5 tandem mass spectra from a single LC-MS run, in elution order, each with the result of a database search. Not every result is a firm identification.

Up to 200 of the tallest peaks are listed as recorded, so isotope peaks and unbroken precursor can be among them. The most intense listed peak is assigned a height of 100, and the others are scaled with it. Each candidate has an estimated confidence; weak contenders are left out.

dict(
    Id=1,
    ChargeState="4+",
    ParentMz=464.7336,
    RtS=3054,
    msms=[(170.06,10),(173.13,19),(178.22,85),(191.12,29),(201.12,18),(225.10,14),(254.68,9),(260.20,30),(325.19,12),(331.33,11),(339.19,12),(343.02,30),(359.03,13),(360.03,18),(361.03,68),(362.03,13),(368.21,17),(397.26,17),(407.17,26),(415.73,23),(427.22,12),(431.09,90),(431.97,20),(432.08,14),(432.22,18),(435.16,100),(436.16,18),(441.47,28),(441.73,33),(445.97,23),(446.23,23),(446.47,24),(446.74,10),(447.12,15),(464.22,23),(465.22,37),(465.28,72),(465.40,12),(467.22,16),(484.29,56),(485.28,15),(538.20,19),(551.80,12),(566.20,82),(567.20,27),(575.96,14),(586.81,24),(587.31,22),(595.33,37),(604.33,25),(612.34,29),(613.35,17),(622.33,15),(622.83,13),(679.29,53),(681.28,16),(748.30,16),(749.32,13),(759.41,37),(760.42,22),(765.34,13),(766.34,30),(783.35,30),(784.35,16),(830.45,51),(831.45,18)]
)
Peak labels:
m/z 260.20: y2
m/z 397.26: y3
m/z 484.29: y4
m/z 612.34: y5
m/z 759.41: y6
m/z 830.45: y7
m/z 415.73: y7 2+
m/z 595.33: y5-NH3
m/z 435.16: b4-H2O
m/z 566.20: b5-H2O
m/z 679.29: b6-H2O
m/z 436.16: b4-H2O isotope
m/z 567.20: b5-H2O isotope
m/z 613.35: y5 isotope
m/z 760.42: y6 isotope
m/z 831.45: y7 isotope
Assignment: EGEHMLSK(+114.04)AFQSHLK
ID confidence: 0.90

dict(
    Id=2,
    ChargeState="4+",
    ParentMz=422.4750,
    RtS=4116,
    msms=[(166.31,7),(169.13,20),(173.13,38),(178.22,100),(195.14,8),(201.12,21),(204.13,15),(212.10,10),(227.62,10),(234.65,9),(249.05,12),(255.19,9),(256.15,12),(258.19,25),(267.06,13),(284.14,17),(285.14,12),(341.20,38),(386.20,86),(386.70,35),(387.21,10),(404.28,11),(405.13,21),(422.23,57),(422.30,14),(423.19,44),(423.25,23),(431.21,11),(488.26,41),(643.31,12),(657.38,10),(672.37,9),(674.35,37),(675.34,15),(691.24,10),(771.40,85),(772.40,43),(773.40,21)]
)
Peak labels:
m/z 204.13: y2
m/z 341.20: y3
m/z 488.26: y4
m/z 674.35: y5
m/z 771.40: y6
m/z 386.20: y6 2+
m/z 672.37: b6
m/z 212.10: b3-H2O
m/z 227.62: b4-H2O 2+
m/z 173.13: LS-CO internal
m/z 201.12: LS internal
m/z 256.15: PW-CO internal
m/z 284.14: PW internal
m/z 285.14: FH internal
m/z 431.21: PWF internal
m/z 386.70: y6 2+ isotope
m/z 387.21: y6 2+ 2nd isotope
m/z 772.40: y6 isotope
m/z 773.40: y6 2nd isotope
Assignment: AGTK(+114.04)LSLMPWFHGK
ID confidence: 0.90

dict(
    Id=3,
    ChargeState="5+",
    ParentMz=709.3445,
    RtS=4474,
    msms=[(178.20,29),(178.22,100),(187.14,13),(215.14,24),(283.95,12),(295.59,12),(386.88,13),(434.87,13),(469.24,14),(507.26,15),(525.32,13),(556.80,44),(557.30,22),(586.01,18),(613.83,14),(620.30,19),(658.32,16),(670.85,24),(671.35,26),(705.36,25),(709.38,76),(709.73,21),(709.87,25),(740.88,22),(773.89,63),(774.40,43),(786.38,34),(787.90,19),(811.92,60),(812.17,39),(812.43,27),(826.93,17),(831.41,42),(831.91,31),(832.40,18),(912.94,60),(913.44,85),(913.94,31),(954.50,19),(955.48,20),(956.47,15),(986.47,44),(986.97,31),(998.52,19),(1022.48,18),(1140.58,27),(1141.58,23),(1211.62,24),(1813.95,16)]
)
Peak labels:
m/z 525.32: y4
m/z 954.50: y9
m/z 1140.58: y10
m/z 1211.62: y11
m/z 773.89: y14 2+
m/z 831.41: y15 2+
m/z 912.94: y16 2+
m/z 986.47: y17 2+
m/z 507.26: b8 2+
m/z 556.80: b9 2+
m/z 670.85: b11 2+
m/z 786.38: b13 2+
m/z 469.24: y9-NH3 2+
m/z 557.30: b9 2+ isotope
m/z 671.35: b11 2+ isotope
m/z 774.40: y14 2+ isotope
m/z 913.44: y16 2+ isotope
m/z 913.94: y16 2+ 2nd isotope
m/z 986.97: y17 2+ isotope
m/z 1141.58: y10 isotope
Assignment: LK(+114.04)YQHTGAVLDC(+57.02)AFYDPTHAWSGGLDHQLK
ID confidence: 0.90

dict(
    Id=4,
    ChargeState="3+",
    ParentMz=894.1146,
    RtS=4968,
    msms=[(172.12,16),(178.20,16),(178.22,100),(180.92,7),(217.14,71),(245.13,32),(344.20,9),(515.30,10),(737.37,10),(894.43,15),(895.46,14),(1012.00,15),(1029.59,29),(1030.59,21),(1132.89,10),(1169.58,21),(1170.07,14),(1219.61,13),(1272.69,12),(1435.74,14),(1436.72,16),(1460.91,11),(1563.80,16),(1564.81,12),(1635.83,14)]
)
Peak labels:
m/z 1029.59: y8
m/z 515.30: y8 2+
m/z 1272.69: y10
m/z 1435.74: y11
m/z 1563.80: y12
m/z 245.13: b2
m/z 344.20: b3
m/z 217.14: a2
m/z 1030.59: y8 isotope
m/z 1564.81: y12 isotope
Assignment: MIVSDIMQQAQYDQPLEKSTK(+114.04)L
ID confidence: 0.55
Other contenders: MIVSDIMQQAQYDQPLEK(+114.04)STKL (0.35)
These differ only in where the modification sits.

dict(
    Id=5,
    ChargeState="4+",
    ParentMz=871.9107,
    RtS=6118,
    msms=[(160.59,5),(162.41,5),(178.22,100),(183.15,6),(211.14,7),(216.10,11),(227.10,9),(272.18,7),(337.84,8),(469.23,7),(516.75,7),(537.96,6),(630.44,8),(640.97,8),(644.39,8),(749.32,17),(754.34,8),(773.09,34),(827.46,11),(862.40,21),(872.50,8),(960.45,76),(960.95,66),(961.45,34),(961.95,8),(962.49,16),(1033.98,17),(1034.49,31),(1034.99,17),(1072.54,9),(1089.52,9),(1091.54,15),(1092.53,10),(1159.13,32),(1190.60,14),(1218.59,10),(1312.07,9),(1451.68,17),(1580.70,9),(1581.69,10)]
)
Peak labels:
m/z 644.39: y4
m/z 962.49: y7
m/z 1091.54: y8
m/z 1190.60: y9
m/z 1451.68: y11
m/z 960.45: y15 2+
m/z 1033.98: y16 2+
m/z 749.32: b8
m/z 862.40: b9
m/z 1072.54: b11
m/z 183.15: LP-CO internal
m/z 211.14: LP internal
m/z 216.10: SQ internal
m/z 227.10: PE internal
m/z 469.23: PEIE internal
m/z 960.95: y15 2+ isotope
m/z 961.45: y15 2+ 2nd isotope
m/z 961.95: y15 2+ 3rd isotope
m/z 1034.49: y16 2+ isotope
m/z 1034.99: y16 2+ 2nd isotope
Assignment: SGSSMEAVLPIMSQFPEIETC(+57.02)VEC(+57.02)SAK(+114.04)NLR
ID confidence: 0.90

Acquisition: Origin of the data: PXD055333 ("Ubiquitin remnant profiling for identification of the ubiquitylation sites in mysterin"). Source species: Homo sapiens. Conditions of this sample: strain: HEK293T; material: cells; genotype: mysterin RING finger mutant (H4014N) overexpression; extract: K-ε-GG ubiquitin remnant peptide enrichment. Cleaved with trypsin. Data were collected with HCD fragmentation on Orbitrap Fusion Lumos.